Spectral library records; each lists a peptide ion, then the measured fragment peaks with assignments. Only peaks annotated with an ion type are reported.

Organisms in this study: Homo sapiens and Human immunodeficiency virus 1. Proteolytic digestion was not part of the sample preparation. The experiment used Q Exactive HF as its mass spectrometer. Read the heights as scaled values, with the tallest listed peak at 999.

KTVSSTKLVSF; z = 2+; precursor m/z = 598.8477
84.081 / 999 Imm-K-17
86.097 / 344 Imm-L/I
101.108 / 38 a1
120.081 / 107 Imm-F
166.086 / 63 y1
212.140 / 34 b2-18
230.150 / 40 b2
253.118 / 160 y2
827.498 / 58 b8-18
845.509 / 58 b8
868.476 / 39 y8
916.583 / 74 a9
944.578 / 114 b9
967.546 / 36 y9
1014.580 / 85 b10-17
1068.594 / 34 y10
1196.691 / 487 precursor
Estimated probability: 99%